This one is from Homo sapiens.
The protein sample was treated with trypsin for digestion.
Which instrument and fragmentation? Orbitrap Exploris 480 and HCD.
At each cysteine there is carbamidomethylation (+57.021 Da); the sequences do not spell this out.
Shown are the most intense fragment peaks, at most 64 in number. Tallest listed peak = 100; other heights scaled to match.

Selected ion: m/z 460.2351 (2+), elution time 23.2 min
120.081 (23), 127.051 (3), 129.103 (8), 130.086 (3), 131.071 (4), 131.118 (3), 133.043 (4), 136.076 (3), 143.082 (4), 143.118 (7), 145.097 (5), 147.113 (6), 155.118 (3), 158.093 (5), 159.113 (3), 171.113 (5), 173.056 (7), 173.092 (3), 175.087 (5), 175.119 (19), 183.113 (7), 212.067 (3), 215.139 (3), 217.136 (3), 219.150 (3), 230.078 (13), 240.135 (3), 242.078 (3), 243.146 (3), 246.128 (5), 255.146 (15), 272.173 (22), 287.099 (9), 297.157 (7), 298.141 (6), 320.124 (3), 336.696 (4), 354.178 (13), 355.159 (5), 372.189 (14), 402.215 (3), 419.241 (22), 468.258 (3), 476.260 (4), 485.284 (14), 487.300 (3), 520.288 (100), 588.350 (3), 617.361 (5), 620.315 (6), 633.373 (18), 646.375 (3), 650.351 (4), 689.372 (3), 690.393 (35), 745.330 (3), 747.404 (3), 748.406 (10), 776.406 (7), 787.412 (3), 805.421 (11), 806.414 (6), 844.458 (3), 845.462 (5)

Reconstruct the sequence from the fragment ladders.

Precursor at m/z 460.2351 and 2+, hence neutral mass 918.456 Da.

Series: y; read from: C-terminus; start: water plus a proton (19.018):
y1 175.119: +156.101 = R
y2 272.173: +97.054 = P
y3 419.241: +147.068 = F
y4 520.288: +101.047 = T
y5 633.373: +113.085 = L/I
y6 690.393: +57.020 = G
y7 805.421: +115.028 = D
From the last y ion to the intact peptide (MH+): 114.04 = a gap consistent with N, or G + G

Reading the b ions from the N-terminus, with a proton (1.007) as the start:
b 230.078: +229.071 = a gap (could be D + N, in either order)
b 287.099: +57.021 = G

That gives <gap 114.04>DGLTFPR; these steps do not settle the rest. Any L could be I.

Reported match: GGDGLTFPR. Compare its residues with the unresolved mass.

GG weighs 114.043, for the gap of 114.04.
Whole peptide: calculated 918.456 Da, measured 918.456.

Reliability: very strong
Annotated peaks: y4 = 520.288, y6 = 690.393, imm(F) = 120.081, y2 = 272.173, y3 = 419.241, y1 = 175.119, y5 = 633.373, y2-NH3 = 255.146, b3 = 230.078, y7 = 805.421, b4 = 287.099, internal GD = 173.056, internal GL-CO = 143.118, y1-NH3 = 158.093, internal GL = 171.113, y6-H2O^2 = 336.696, internal LT = 215.139, b3-H2O = 212.067, y7-H2O = 787.412, y3-NH3 = 402.215